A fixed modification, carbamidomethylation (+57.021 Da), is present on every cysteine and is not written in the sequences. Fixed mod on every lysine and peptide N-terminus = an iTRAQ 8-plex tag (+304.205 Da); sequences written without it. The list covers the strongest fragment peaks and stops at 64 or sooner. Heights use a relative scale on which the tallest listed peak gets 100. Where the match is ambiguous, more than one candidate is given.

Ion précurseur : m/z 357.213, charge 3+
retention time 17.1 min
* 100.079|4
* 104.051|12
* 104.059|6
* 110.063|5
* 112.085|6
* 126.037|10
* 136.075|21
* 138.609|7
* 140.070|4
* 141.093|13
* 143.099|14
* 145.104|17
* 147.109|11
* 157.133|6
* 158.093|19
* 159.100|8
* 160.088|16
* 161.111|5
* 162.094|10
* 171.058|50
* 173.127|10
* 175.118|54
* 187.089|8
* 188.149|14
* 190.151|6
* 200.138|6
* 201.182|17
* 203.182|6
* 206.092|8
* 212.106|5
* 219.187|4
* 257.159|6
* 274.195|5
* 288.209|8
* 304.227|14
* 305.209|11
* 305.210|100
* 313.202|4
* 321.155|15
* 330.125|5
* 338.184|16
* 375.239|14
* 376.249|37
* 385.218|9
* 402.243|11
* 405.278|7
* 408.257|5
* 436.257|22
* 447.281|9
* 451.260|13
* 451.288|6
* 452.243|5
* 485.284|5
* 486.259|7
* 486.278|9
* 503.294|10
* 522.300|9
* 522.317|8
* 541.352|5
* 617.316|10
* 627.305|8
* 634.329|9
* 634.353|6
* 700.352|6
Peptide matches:
#1 AATAIYR - high
Calculated mass: 1068.6234 Da | Intensity explained: 38% | Bond coverage: 6 of 6 | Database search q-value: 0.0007
Marked peaks: 175.118 is y1+, 338.184 is y2+, 451.260 is y3+, 522.300 is y4+, 376.249 is b1+, 447.281 is b2+, 158.093 is y1-NH3+, 321.155 is y2-NH3+, 112.085 is imm(R-NH3), 136.075 is imm(Y), 305.210 is intact tag

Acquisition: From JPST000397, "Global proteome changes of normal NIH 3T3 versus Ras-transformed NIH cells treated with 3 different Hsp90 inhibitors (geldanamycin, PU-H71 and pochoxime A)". Derived from Mus musculus. Cleavage enzyme: trypsin. Data acquired on TripleTOF 5600.